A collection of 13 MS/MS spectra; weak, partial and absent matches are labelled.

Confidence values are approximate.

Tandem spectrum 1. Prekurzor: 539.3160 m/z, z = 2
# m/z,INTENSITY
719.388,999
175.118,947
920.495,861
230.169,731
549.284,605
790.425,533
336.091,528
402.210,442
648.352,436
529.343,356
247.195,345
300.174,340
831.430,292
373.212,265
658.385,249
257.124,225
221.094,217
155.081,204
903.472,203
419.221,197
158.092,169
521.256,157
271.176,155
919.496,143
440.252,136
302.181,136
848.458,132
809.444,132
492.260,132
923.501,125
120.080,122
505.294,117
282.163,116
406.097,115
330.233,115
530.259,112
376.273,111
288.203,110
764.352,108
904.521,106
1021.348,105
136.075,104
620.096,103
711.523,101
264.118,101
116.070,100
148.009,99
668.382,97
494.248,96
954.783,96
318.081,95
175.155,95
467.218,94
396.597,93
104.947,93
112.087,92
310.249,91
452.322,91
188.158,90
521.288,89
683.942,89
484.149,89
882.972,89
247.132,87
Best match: (+229.16)-W(+3.99)EVAALR (good)
Monoisotopic mass: 1076.6181 Da
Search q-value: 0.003
Order taken from the database: none
Fragment matches: 112.087: imm(R-NH3); 158.092: y1-NH3+; 175.118: y1+; 230.169: tag ion; 271.176: y2-NH3+; 288.203: y2+; 521.288: a2+; 529.343: y5+; 549.284: b2+; 648.352: b3+; 658.385: y6+; 719.388: b4+; 790.425: b5+

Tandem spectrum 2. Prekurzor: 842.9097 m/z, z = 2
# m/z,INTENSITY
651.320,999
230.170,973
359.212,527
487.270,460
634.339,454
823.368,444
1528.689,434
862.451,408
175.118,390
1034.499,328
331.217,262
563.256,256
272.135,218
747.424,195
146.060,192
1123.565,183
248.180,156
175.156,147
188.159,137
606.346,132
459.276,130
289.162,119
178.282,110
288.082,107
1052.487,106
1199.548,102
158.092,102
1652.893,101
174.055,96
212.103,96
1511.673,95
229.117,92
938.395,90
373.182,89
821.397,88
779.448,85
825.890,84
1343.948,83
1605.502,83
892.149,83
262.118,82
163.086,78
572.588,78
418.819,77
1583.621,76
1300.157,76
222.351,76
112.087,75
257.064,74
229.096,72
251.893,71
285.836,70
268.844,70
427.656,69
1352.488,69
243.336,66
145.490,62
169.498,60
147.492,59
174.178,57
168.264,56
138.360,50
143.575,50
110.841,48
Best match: (+229.16)-EQFLDGDAW(+3.99)TNR (good)
Monoisotopic mass: 1683.8056 Da
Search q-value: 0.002
Order taken from the database: G6-D7, A8-T10
Fragment matches: 112.087: imm(R-NH3); 158.092: y1-NH3+; 175.118: y1+; 229.117: int. LD; 230.170: tag ion; 262.118: int. AW(+3.99); 272.135: y2-NH3+; 288.082: int. DGD; 289.162: y2+; 331.217: a1+; 359.212: b1+; 373.182: y3-NH3+; 459.276: a2+; 487.270: b2+; 563.256: y4-NH3+; 606.346: a3+; 634.339: b3+; 651.320: y5+; 747.424: b4+; 823.368: y7+; 862.451: b5+; 938.395: y8+; 1034.499: b7+

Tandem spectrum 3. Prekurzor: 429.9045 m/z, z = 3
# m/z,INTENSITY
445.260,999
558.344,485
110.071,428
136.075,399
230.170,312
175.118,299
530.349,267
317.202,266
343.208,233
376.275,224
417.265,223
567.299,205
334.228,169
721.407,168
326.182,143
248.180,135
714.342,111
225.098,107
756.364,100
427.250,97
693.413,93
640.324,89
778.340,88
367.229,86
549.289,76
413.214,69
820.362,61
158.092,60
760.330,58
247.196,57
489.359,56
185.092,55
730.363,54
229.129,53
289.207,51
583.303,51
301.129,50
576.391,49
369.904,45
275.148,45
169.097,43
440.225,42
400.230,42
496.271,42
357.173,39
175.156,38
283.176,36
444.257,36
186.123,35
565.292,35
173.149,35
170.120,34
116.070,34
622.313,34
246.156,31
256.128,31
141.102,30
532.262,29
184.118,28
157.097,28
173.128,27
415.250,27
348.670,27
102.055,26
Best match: (+229.16)-SQLYHSPAR (firm)
Monoisotopic mass: 1286.6934 Da
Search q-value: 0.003
Termini: one end was not made by the enzyme
Order taken from the database: H5-S6
Fragment matches: 110.071: imm(H); 136.075: imm(Y); 141.102: int. PA-CO; 157.097: int. SP-CO; 158.092: y1-NH3+; 169.097: int. PA; 175.118: y1+; 185.092: int. SP; 225.098: int. HS; 229.129: y2-NH3+; 230.170: tag ion; 246.156: y2+; 256.128: int. SPA; 275.148: y5-H2O++; 289.207: a1+; 301.129: int. YH; 317.202: b1+; 326.182: y3-NH3+; 343.208: y3+; 357.173: y6-NH3++; 413.214: y4-NH3+; 417.265: a2+; 427.250: b2-H2O+; 445.260: b2+; 530.349: a3+; 549.289: y5-H2O+; 558.344: b3+; 567.299: y5+; 693.413: a4+; 721.407: b4+; 730.363: y6+

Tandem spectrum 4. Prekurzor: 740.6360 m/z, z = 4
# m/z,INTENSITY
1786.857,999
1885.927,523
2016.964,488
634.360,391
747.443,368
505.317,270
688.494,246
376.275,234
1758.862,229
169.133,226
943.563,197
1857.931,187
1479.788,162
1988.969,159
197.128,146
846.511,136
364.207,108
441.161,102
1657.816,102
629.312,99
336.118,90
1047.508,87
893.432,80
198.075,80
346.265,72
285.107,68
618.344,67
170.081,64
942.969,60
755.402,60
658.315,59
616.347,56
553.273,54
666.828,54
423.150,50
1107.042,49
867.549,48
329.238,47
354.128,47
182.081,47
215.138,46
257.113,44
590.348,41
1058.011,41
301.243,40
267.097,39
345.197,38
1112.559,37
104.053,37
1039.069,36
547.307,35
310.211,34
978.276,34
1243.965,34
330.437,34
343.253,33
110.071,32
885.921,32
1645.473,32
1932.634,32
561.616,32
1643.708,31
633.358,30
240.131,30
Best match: (+229.16)-VW(+31.99)AHYEERPVEEVMPVLEEK(+229.16) (good)
Monoisotopic mass: 2958.5203 Da
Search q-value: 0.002
Order taken from the database: Y5-E6, E7-R8, P9-E11
Fragment matches: 104.053: imm(M); 110.071: imm(H); 169.133: int. PV-CO; 197.128: int. PV; 301.243: a1+; 310.211: int. PVL; 329.238: b1+; 376.275: y1+; 505.317: y2+; 547.307: b2+; 553.273: b11+++; 590.348: a3+; 616.347: y3-H2O+; 618.344: b3+; 629.312: b13+++; 634.360: y3+; 658.315: b8-NH3++; 666.828: b8++; 747.443: y4+; 755.402: b4+; 846.511: y5+; 943.563: y6+; 1047.508: b6+; 1107.042: b16++; 1657.816: b11+; 1758.862: a12+; 1786.857: b12+; 1857.931: a13+; 1885.927: b13+; 1988.969: a14+; 2016.964: b14+

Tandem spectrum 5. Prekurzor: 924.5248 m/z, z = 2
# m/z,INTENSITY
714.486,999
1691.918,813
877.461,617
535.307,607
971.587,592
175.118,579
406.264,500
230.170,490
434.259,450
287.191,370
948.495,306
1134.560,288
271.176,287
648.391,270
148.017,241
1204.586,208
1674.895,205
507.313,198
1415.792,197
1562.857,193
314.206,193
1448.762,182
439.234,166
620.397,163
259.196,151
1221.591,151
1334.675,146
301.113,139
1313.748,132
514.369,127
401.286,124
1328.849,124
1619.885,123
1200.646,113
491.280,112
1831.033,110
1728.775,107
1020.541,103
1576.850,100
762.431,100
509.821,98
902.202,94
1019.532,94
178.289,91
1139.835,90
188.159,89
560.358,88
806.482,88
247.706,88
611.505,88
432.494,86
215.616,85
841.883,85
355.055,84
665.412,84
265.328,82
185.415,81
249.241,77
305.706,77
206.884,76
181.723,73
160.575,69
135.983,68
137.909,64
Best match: (+229.16)-GFTLNDAAN(+0.98)SLLIIR (firm)
Monoisotopic mass: 1847.0356 Da
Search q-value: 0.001
Order taken from the database: none
Fragment matches: 175.118: y1+; 230.170: tag ion; 259.196: a1+; 271.176: y2-NH3+; 287.191: b1+; 301.113: int. NDA; 314.206: int. SLL; 401.286: y3+; 406.264: a2+; 434.259: b2+; 507.313: a3+; 514.369: y4+; 535.307: b3+; 620.397: a4+; 648.391: b4+; 714.486: y6+; 762.431: b5+; 877.461: b6+; 948.495: b7+; 971.587: y9+; 1019.532: b8+; 1020.541: b8+ M+1; 1134.560: b9+; 1200.646: y11+; 1221.591: b10+; 1313.748: y12+; 1334.675: b11+

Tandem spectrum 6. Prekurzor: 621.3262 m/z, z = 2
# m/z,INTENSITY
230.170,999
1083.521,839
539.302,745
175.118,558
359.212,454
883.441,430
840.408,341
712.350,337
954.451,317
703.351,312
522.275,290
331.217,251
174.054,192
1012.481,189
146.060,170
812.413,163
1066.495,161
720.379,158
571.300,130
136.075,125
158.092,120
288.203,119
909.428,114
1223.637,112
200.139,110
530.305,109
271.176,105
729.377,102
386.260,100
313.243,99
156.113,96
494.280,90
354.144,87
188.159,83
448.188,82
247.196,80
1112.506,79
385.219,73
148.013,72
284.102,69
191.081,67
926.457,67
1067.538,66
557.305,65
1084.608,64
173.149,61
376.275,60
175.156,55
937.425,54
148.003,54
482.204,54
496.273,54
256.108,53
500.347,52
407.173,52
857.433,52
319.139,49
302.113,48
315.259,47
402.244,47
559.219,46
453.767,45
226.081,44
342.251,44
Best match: (+229.16)-EYW(+3.99)QNLR (good)
Monoisotopic mass: 1240.6403 Da
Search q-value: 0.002
Order taken from the database: none
Fragment matches: 136.075: imm(Y); 158.092: y1-NH3+; 175.118: y1+; 230.170: tag ion; 271.176: y2-NH3+; 288.203: y2+; 319.139: int. W(+3.99)Q; 331.217: a1+; 354.144: int. YW(+3.99); 359.212: b1+; 385.219: y3-NH3+; 402.244: y3+; 482.204: int. YW(+3.99)Q; 494.280: a2+; 522.275: b2+; 530.305: y4+; 703.351: y5-NH3+; 712.350: b3+; 720.379: y5+; 812.413: a4+; 840.408: b4+; 883.441: y6+; 926.457: a5+; 937.425: b5-NH3+; 954.451: b5+; 1067.538: b6+

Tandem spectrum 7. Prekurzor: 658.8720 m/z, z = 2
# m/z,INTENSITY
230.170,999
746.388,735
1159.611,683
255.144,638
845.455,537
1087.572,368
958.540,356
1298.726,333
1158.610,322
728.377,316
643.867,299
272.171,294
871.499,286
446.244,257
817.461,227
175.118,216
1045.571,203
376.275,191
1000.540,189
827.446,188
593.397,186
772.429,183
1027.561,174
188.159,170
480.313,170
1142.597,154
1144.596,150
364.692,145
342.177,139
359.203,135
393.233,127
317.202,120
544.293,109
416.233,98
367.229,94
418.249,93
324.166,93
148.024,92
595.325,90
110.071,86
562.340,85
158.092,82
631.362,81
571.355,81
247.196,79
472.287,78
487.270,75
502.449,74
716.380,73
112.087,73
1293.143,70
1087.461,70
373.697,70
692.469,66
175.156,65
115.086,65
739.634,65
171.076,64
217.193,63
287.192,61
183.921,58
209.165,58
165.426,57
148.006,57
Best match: (+229.16)-SEVNSVLSPR (firm)
Monoisotopic mass: 1315.7299 Da
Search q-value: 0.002
Termini: one end was not made by the enzyme
Order taken from the database: N4-S5
Fragment matches: 112.087: imm(R-NH3); 158.092: y1-NH3+; 175.118: y1+; 230.170: tag ion; 255.144: y2-NH3+; 272.171: y2+; 317.202: b1+; 342.177: y3-NH3+; 359.203: y3+; 418.249: a2+; 446.244: b2+; 472.287: y4+; 571.355: y5+; 728.377: b5-H2O+; 746.388: b5+; 772.429: y7+; 817.461: a6+; 827.446: b6-H2O+; 845.455: b6+; 871.499: y8+; 958.540: b7+; 1000.540: y9+; 1027.561: b8-H2O+; 1045.571: b8+

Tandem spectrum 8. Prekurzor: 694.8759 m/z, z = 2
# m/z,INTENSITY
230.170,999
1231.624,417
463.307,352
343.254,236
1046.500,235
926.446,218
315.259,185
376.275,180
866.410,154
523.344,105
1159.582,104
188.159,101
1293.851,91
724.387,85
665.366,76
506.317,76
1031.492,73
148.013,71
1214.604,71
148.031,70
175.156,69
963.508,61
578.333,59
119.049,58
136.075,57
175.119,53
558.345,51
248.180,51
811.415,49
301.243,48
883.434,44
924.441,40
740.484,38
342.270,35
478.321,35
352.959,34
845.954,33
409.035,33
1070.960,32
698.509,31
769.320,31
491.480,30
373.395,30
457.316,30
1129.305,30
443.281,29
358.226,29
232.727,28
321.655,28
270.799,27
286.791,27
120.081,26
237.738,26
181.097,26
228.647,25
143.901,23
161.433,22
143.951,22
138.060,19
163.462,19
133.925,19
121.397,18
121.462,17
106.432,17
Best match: (+229.16)-IYW(+31.99)SDSK(+229.16) (good)
Monoisotopic mass: 1387.7389 Da
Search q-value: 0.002
Order taken from the database: none
Fragment matches: 136.075: imm(Y); 230.170: tag ion; 315.259: a1+; 343.254: b1+; 376.275: y1+; 463.307: y2+; 478.321: a2+; 506.317: b2+; 578.333: y3+; 665.366: y4+; 724.387: b3+; 811.415: b4+; 866.410: y5-NH3+; 883.434: y5+; 926.446: b5+; 1046.500: y6+

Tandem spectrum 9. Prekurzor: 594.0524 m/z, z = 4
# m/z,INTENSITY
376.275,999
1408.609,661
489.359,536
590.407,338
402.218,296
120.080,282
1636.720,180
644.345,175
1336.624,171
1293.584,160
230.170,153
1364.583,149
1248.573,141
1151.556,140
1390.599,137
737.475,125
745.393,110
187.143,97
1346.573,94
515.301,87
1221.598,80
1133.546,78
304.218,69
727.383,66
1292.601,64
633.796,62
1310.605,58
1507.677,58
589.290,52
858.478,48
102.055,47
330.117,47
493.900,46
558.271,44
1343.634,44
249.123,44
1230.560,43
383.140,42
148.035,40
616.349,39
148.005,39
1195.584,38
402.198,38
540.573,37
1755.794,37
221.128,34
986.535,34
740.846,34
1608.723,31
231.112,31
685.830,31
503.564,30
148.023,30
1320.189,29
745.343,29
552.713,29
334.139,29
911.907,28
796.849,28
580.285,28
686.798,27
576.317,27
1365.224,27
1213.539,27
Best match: (+229.16)-GDLETLQPGDDVEFTIK(+229.16), carrying a calcium ion in place of two protons (+37.947 Da) at an undetermined site (good)
Fragment matches: 102.055: imm(E); 120.080: imm(F); 221.128: int. FT-CO; 230.170: tag ion; 231.112: int. FT-H2O; 249.123: int. FT; 376.275: y1+; 402.218: b2+; 489.359: y2+; 515.301: b3+; 590.407: y3+; 616.349: a4+; 644.345: b4+; 727.383: b5-H2O+; 737.475: y4+; 745.393: b5+; 858.478: b6+; 986.535: b7+; 1293.584: b10+; 1390.599: b11-H2O+; 1408.609: b11+; 1507.677: b12+; 1608.723: a13+; 1636.720: b13+

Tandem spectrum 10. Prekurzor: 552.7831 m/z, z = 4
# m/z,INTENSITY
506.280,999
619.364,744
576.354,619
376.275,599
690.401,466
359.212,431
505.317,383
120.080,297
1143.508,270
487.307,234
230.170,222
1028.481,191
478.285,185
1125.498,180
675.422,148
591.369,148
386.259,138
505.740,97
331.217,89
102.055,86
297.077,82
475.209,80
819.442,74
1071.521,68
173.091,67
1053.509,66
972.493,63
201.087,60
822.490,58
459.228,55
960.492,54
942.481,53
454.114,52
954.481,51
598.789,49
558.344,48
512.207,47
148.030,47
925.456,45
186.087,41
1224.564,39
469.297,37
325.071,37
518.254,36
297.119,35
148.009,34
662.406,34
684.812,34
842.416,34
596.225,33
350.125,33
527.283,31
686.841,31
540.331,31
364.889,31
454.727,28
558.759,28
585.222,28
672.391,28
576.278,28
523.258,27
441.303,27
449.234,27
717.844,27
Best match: (+229.16)-EFLAEGQDVGSFVAEK(+229.16) with an aluminium ion in place of three protons (+23.958 Da) (unlocalised) (good)
Fragment matches: 102.055: imm(E); 120.080: imm(F); 173.091: int. AE-CO; 186.087: int. GQ; 201.087: int. AE; 230.170: tag ion; 331.217: a1+; 359.212: b1+; 376.275: y1+; 454.114: int. E(+23.96)GQD; 478.285: a2+; 487.307: y2-H2O+; 505.317: y2+; 506.280: b2+; 558.344: y3-H2O+; 576.354: y3+; 591.369: a3+; 619.364: b3+; 662.406: a4+; 672.391: b4-H2O+; 675.422: y4+; 690.401: b4+; 822.490: y5+; 925.456: y15++; 1028.481: b7+; 1125.498: b8-H2O+; 1143.508: b8+; 1224.564: b9-H2O+

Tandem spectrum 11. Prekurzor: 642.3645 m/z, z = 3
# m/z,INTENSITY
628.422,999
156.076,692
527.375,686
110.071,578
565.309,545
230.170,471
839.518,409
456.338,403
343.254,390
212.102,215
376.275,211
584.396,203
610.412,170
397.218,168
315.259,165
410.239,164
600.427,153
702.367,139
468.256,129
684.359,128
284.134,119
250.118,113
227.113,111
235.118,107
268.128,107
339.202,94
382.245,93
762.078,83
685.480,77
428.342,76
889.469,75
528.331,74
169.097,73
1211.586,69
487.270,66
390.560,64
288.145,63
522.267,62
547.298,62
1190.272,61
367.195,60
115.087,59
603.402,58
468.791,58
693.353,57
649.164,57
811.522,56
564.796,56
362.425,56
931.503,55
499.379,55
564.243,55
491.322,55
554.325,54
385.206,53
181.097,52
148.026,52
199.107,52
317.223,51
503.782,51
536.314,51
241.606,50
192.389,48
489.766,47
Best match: (+229.16)-LIATPNPTSVHPALGAH (firm)
Monoisotopic mass: 1924.0733 Da
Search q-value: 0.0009
Termini: one end was not made by the enzyme
Order taken from the database: P5-N6, P7-V10
Fragment matches: 110.071: imm(H); 156.076: y1+; 169.097: int. PA; 181.097: int. TP-H2O; 199.107: int. TP; 212.102: int. PN; 227.113: y2+; 230.170: tag ion; 235.118: int. HP; 284.134: y3+; 315.259: a1+; 339.202: int. PALG; 343.254: b1+; 385.206: int. PTSV; 397.218: y4+; 410.239: int. PALGA; 428.342: a2+; 456.338: b2+; 468.256: y5+; 499.379: a3+; 522.267: int. PTSVH; 527.375: b3+; 565.309: y6+; 600.427: a4+; 610.412: b4-H2O+; 628.422: b4+; 702.367: y7+; 811.522: a6+; 839.518: b6+

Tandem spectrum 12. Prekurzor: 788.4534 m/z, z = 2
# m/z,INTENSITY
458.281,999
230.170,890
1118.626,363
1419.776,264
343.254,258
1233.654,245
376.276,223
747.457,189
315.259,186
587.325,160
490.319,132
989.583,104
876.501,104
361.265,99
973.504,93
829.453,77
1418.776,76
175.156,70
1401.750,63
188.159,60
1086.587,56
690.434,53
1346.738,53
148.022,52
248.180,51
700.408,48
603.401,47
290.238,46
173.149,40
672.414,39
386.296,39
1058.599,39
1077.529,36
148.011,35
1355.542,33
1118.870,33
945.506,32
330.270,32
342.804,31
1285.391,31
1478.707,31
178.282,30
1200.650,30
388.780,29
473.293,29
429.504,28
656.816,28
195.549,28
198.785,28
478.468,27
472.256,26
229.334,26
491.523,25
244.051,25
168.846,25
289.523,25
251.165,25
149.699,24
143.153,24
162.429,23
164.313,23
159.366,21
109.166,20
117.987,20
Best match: (+229.16)-LN(+0.98)EIEGSLNK(+229.16) (firm)
Monoisotopic mass: 1574.8921 Da
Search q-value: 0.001
Order taken from the database: none
Fragment matches: 230.170: tag ion; 315.259: a1+; 343.254: b1+; 376.276: y1+; 458.281: b2+; 473.293: y2-NH3+; 490.319: y2+; 587.325: b3+; 603.401: y3+; 672.414: a4+; 690.434: y4+; 700.408: b4+; 747.457: y5+; 829.453: b5+; 876.501: y6+; 945.506: a7+; 973.504: b7+; 989.583: y7+; 1058.599: a8+; 1086.587: b8+; 1118.626: y8+; 1233.654: y9+

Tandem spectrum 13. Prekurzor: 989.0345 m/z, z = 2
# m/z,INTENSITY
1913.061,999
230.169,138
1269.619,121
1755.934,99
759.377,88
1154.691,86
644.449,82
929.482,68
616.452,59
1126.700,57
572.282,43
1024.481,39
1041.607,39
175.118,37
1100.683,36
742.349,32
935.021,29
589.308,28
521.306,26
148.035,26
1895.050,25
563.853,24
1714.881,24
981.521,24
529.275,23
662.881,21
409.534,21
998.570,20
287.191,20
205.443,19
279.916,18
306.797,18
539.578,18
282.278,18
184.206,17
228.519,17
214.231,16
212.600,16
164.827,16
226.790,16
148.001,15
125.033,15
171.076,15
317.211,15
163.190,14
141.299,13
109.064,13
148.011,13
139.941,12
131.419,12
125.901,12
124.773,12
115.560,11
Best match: (+229.16)-GK(+229.16)P(+15.99)GM(+15.99)SGIP(+15.99)GPP(+15.99)GFR (speculative)
Fragment matches: 175.118: y1+; 230.169: tag ion; 287.191: b1+; 572.282: y5-NH3+; 589.308: y5+; 616.452: a2+; 644.449: b2+; 742.349: y7-NH3+; 759.377: y7+; 929.482: y9+; 1041.607: b7-CH4SO+; 1154.691: b8-CH4SO+; 1269.619: y13-CH4SO+

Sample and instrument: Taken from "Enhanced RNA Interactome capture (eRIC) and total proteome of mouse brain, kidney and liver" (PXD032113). Organism(s): Mus musculus. Digest: trypsin. Data acquired on Orbitrap Fusion Lumos.